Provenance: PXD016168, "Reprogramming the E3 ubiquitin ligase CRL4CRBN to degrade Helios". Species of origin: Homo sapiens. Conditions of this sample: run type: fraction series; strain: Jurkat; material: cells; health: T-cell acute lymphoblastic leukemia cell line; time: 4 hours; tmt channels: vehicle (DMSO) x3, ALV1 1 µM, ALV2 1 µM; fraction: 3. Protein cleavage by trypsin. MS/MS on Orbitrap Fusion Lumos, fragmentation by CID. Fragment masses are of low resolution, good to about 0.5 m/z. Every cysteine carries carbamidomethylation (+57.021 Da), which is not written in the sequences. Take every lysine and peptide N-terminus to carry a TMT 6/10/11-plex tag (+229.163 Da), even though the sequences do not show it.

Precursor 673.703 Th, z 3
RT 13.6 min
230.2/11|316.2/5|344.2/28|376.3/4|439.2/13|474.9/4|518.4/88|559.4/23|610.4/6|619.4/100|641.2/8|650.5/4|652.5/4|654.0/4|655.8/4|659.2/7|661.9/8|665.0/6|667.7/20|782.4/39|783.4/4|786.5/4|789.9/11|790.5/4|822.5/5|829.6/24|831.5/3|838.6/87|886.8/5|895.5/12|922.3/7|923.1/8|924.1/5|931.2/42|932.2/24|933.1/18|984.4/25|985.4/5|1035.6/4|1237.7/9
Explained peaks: [(316.2, "a1"), (344.2, "b1"), (376.3, "y1"), (474.9, "y5++"), (518.4, "y6++"), (559.4, "y12+++"), (610.4, "y8-H2O++"), (619.4, "y8++"), (667.7, "prec-H2O+++"), (782.4, "b5"), (783.4, "b5 isotope"), (789.9, "y11++"), (790.5, "y3"), (822.5, "b12++"), (829.6, "y12-H2O++"), (838.6, "y12++"), (984.4, "b7"), (985.4, "b7 isotope"), (1035.6, "y6"), (1237.7, "y8")]
Proposed sequence: NPPEN(deam)SDSGTGKK
Match probability: 99%
Other possibilities: none
Modifications: deamidation on N5
Calculated monoisotopic mass: 2018.0889 Da
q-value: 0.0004
Source protein: Eukaryotic translation initiation factor 5 (EIF5, P55010)
Location: 144-156
Species: Homo sapiens
Order not shown by the fragments: P3-N5, S6-D7, G9-T10, G11-K12